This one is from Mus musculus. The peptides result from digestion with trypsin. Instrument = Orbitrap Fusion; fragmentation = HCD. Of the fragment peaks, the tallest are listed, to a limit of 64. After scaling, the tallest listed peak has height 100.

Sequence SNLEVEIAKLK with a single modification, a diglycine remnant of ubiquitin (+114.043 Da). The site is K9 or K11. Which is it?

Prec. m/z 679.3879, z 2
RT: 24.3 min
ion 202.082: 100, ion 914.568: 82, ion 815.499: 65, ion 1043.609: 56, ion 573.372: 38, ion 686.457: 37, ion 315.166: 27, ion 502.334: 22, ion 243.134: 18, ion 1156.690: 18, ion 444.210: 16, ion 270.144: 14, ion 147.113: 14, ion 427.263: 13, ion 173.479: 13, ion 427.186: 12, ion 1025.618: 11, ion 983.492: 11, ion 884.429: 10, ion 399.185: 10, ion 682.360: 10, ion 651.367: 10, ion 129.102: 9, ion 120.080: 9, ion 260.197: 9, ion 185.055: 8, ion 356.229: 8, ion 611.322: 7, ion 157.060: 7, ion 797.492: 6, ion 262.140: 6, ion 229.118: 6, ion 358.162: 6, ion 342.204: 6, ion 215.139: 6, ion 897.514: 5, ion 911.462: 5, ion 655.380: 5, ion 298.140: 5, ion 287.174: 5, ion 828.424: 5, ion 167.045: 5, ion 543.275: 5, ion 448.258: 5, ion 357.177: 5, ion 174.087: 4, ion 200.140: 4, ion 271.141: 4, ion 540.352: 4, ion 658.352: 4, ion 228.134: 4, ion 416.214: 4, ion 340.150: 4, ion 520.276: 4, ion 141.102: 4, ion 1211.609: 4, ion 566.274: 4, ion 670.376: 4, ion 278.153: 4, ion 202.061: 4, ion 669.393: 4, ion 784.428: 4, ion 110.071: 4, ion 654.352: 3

The observation of y1+ at 147.113 and y2+ at 260.197 is consistent with K9 and inconsistent with K11. The modification is on K9: SNLEVEIAK(gg)LK.

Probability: 99%
Interpreted peaks:
- 147.113: y1+
- 260.197: y2+
- 502.334: y3+
- 573.372: y4+
- 686.457: y5+
- 815.499: y6+
- 914.568: y7+
- 1043.609: y8+
- 1156.690: y9+
- 202.082: b2+
- 315.166: b3+
- 444.210: b4+
- 543.275: b5+
- 129.102: y1-H2O+
- 797.492: y6-H2O+
- 185.055: b2-NH3+
- 298.140: b3-NH3+
- 427.186: b4-NH3+
- 174.087: a2+
- 287.174: a3+
- 416.214: a4+
- 670.376: parent-H2O++
- 200.140: internal NL-CO
- 215.139: internal LE-CO
- 228.134: internal NL
- 229.118: internal EV
- 243.134: internal LE
- 340.150: internal EVE-H2O
- 342.204: internal LEV
- 356.229: internal K(gg)L
- 357.177: internal NLE
- 358.162: internal EVE
- 540.352: internal IAK(gg)L